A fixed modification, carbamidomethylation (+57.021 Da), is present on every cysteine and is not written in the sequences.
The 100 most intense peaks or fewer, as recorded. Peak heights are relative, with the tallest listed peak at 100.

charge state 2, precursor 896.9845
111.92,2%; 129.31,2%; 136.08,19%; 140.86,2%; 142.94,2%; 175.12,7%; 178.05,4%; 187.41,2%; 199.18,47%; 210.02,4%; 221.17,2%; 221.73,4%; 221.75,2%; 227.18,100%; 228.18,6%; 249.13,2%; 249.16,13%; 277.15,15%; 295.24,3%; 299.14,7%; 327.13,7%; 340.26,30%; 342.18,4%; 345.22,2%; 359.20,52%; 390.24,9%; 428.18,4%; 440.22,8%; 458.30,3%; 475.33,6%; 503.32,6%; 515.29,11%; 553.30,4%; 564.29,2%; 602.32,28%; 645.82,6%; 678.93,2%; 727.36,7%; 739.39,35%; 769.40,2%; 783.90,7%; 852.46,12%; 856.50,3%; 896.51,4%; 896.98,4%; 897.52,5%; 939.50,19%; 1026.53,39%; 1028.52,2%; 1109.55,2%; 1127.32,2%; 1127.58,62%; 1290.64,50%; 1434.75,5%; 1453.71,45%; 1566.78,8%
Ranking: {"LLIYYTSSLHSGVPSR": "confident"}
PTMs: none; Calculated mass: 1791.9519 Da; Matched intensity: 92%; Bond coverage: 12 of 15
Peak identities:
136.08 imm Y
175.12 y(1)
199.18 a(2)
227.18 b(2)
228.18 b(2)+i
249.16 internal IY-28
277.15 internal IY
299.14 internal YY-28
327.13 internal YY
340.26 b(3)
342.18 y(3)-17
359.20 y(3)
390.24 internal LIY
428.18 internal YYT
440.22 internal IYY
475.33 a(4)
503.32 b(4)
515.29 y(5)
553.30 internal LIYY
564.29 y(11)^2
602.32 y(6)
645.82 y(12)^2
727.36 y(13)^2
739.39 y(7)
783.90 y(14)^2
852.46 y(8)
896.98 prec^2
939.50 y(9)
1026.53 y(10)
1127.58 y(11)
1290.64 y(12)
1434.75 b(13)
1453.71 y(13)
1566.78 y(14)

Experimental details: Protease: trypsin. Instrument = Orbitrap Fusion. Fragments with a clear isotope pattern were recalculated as singly charged ions.